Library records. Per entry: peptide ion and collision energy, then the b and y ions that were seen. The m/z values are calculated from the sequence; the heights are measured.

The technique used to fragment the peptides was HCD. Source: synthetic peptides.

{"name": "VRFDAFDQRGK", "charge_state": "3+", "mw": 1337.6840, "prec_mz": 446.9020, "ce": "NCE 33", "MZ": [147.11, 204.13, 244.65, 256.18, 259.64, 295.16, 302.16, 360.24, 375.70, 403.25, 411.22, 426.21, 468.73, 488.29, 490.24, 518.27, 542.26, 568.29, 589.31, 596.80, 603.32, 620.32, 736.38, 750.39, 821.43, 851.40, 936.45, 979.46], "relInt": [3, 3, 11, 7, 6, 1, 5, 5, 7, 3, 4, 1, 1, 53, 1, 100, 1, 5, 67, 2, 49, 2, 5, 9, 1, 12, 1, 1], "assignment": ["y1", "y2", "y4 2+", "b2", "b4 2+", "b5 2+", "y5 2+", "y3", "y6 2+", "b3", "y7 2+", "b7 2+", "y8 2+", "y4", "b8 2+", "b4", "y9 2+", "b9 2+", "b5", "b10 2+", "y5", "y10 2+", "b6", "y6", "y7", "b7", "y8", "b8"]}

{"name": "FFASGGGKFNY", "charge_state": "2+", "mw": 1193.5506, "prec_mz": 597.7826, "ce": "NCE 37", "MZ": [182.08, 295.14, 366.18, 443.19, 510.23, 571.29, 628.31, 685.33, 742.35, 752.37, 829.38, 899.44, 900.42, 1047.49], "relInt": [12, 100, 13, 3, 2, 13, 8, 9, 20, 3, 25, 2, 23, 2], "assignment": ["y1", "b2", "b3", "y3", "b5", "y4", "y5", "y6", "y7", "b8", "y8", "b9", "y9", "y10"]}

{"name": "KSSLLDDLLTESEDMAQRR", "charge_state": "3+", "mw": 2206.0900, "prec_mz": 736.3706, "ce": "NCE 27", "MZ": [175.12, 216.13, 331.18, 388.70, 416.25, 496.73, 529.33, 611.78, 661.36, 724.86, 759.39, 782.38, 839.89, 896.43, 952.97, 996.49, 1040.00], "relInt": [20, 8, 21, 6, 5, 6, 5, 4, 7, 17, 5, 24, 33, 37, 22, 45, 100], "assignment": ["y1", "b2", "y5 2+", "y6 2+", "b4", "y8 2+", "b5", "y10 2+", "y5", "y12 2+", "b7", "y13 2+", "y14 2+", "y15 2+", "y16 2+", "y17 2+", "y18 2+"]}

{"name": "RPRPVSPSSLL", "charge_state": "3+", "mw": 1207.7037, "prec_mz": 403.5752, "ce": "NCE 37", "MZ": [132.10, 245.19, 254.16, 303.70, 347.21, 395.74, 410.26, 439.25, 482.77, 516.30, 539.31, 606.38, 877.50, 964.53], "relInt": [100, 7, 5, 5, 32, 6, 8, 60, 61, 5, 3, 3, 11, 5], "assignment": ["y1", "y2", "b2", "b5 2+", "b6 2+", "b7 2+", "b3", "b8 2+", "b9 2+", "y5", "b10 2+", "b5", "b8", "b9"]}

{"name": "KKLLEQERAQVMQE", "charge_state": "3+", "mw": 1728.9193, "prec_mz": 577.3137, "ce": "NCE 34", "MZ": [129.10, 148.06, 242.19, 257.20, 276.12, 370.28, 407.16, 483.37, 513.31, 548.83, 612.86, 662.39, 727.91, 737.37, 740.47, 791.94, 869.51, 1096.65, 1224.71], "relInt": [62, 81, 2, 12, 17, 8, 3, 4, 4, 10, 100, 85, 34, 3, 1, 7, 1, 2, 1], "assignment": ["b2 2+", "y1", "b4 2+", "b2", "y2", "b3", "y3", "b4", "b8 2+", "b9 2+", "b10 2+", "b11 2+", "b12 2+", "y12 2+", "b6", "b13 2+", "b7", "b9", "b10"]}

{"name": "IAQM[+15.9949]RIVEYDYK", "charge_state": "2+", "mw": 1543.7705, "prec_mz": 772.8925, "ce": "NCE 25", "MZ": [147.11, 185.13, 310.18, 313.19, 425.20, 479.26, 588.27, 616.32, 618.31, 680.83, 699.84, 716.35, 717.31, 729.41, 816.38, 828.48, 957.52, 1120.58, 1235.61, 1398.67], "relInt": [17, 1, 100, 2, 8, 4, 18, 2, 12, 4, 2, 3, 6, 3, 3, 9, 14, 6, 66, 14], "assignment": ["y1", "b2", "y2", "b3", "y3", "b8 2+", "y4", "b5", "b10 2+", "y10 2+", "b11 2+", "y11 2+", "y5", "b6", "y6", "b7", "b8", "b9", "b10", "b11"]}

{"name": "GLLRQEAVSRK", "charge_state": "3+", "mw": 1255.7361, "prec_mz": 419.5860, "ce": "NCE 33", "MZ": [147.11, 171.11, 195.63, 220.65, 245.16, 280.68, 284.20, 284.68, 303.21, 345.20, 349.20, 384.72, 390.25, 409.23, 434.26, 440.30, 487.28, 489.31, 543.82, 555.82, 560.35, 568.36, 600.36, 689.39, 697.40, 768.44, 817.45], "relInt": [3, 8, 1, 1, 3, 2, 1, 1, 1, 1, 1, 1, 28, 1, 1, 6, 20, 30, 100, 1, 17, 5, 2, 4, 13, 6, 4], "assignment": ["y1", "b2", "y3 2+", "b4 2+", "y4 2+", "y5 2+", "b3", "b5 2+", "y2", "y6 2+", "b6 2+", "b7 2+", "y3", "y7 2+", "b8 2+", "b4", "y8 2+", "y4", "y9 2+", "b10 2+", "y5", "b5", "y10 2+", "y6", "b6", "b7", "y7"]}

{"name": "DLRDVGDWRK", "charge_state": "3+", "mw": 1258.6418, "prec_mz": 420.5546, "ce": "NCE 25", "MZ": [147.11, 152.11, 193.11, 229.12, 245.15, 250.63, 300.16, 302.66, 303.21, 328.67, 331.17, 380.71, 385.22, 386.19, 438.22, 489.29, 500.25, 516.27, 557.28, 572.81, 599.31, 604.32, 656.34, 661.34, 760.41, 771.36, 875.44, 957.44], "relInt": [5, 1, 1, 4, 86, 13, 1, 13, 8, 2, 31, 100, 12, 2, 2, 41, 84, 18, 10, 4, 11, 19, 16, 34, 1, 32, 1, 1], "assignment": ["y1", "y2 2+", "b3 2+", "b2", "y3 2+", "b4 2+", "b5 2+", "y4 2+", "y2", "b6 2+", "y5 2+", "y6 2+", "b3", "b7 2+", "y7 2+", "y3", "b4", "y8 2+", "b9 2+", "y9 2+", "b5", "y4", "b6", "y5", "y6", "b7", "y7", "b8"]}

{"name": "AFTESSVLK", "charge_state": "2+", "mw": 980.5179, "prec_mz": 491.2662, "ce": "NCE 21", "MZ": [147.11, 219.11, 260.20, 320.16, 359.27, 382.21, 446.30, 449.20, 455.75, 533.33, 662.37, 722.34, 763.42, 835.42, 910.49], "relInt": [4, 40, 6, 6, 1, 11, 2, 1, 12, 10, 16, 1, 100, 1, 2], "assignment": ["y1", "b2", "y2", "b3", "y3", "y7 2+", "y4", "b4", "y8 2+", "y5", "y6", "b7", "y7", "b8", "y8"]}

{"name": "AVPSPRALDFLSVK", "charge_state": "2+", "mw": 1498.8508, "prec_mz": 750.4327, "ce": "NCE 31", "MZ": [147.11, 171.11, 246.18, 268.17, 333.21, 446.30, 527.79, 573.34, 584.33, 593.37, 608.35, 616.85, 627.85, 665.38, 679.39, 708.39, 714.91, 792.47, 892.51, 907.50, 1054.57, 1145.67, 1167.65, 1232.70, 1254.68, 1329.75, 1353.75], "relInt": [23, 10, 15, 1, 19, 4, 2, 3, 1, 20, 2, 1, 2, 100, 1, 1, 4, 1, 1, 28, 10, 2, 13, 2, 15, 18, 12], "assignment": ["y1", "b2", "y2", "b3", "y3", "y4", "b10 2+", "y10 2+", "b11 2+", "y5", "b6", "y11 2+", "b12 2+", "y12 2+", "b7", "y6", "y13 2+", "b8", "y8", "b9", "b10", "y10", "b11", "y11", "b12", "y12", "b13"]}

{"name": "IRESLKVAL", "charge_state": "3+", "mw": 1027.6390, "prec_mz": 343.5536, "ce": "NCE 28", "MZ": [132.10, 135.60, 200.12, 203.14, 243.64, 270.19, 302.21, 364.23, 399.24, 413.76, 430.30, 449.28, 458.28, 486.27, 543.39, 599.35, 630.42, 727.45, 826.51], "relInt": [68, 1, 2, 20, 3, 15, 3, 10, 14, 44, 41, 100, 42, 60, 7, 65, 1, 50, 1], "assignment": ["y1", "b2 2+", "b3 2+", "y2", "b4 2+", "b2", "y3", "b6 2+", "b3", "b7 2+", "y4", "b8 2+", "y8 2+", "b4", "y5", "b5", "y6", "b6", "b7"]}

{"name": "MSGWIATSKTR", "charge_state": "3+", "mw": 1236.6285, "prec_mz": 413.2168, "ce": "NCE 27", "MZ": [175.12, 219.08, 246.15, 276.10, 276.17, 296.67, 332.19, 388.73, 404.26, 462.18, 481.77, 491.29, 510.29, 553.80, 592.34, 663.38, 776.46, 962.54], "relInt": [6, 11, 1, 1, 4, 5, 11, 25, 6, 2, 15, 19, 37, 74, 44, 100, 46, 1], "assignment": ["y1", "b2", "y4 2+", "b3", "y2", "y5 2+", "y6 2+", "y7 2+", "y3", "b4", "y8 2+", "y4", "y9 2+", "y10 2+", "y5", "y6", "y7", "y8"]}

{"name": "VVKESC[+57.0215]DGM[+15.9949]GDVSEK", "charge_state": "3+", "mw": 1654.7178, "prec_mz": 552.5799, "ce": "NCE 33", "MZ": [147.11, 199.14, 276.16, 363.19, 391.17, 456.28, 462.26, 577.28, 634.30, 729.30, 778.83, 781.34, 838.36, 875.39, 953.39], "relInt": [31, 28, 11, 33, 16, 11, 26, 13, 99, 100, 37, 20, 16, 13, 14], "assignment": ["y1", "b2", "y2", "y3", "y7 2+", "b4", "y4", "y5", "y6", "y13 2+", "y14 2+", "y7", "y8", "b8", "y9"]}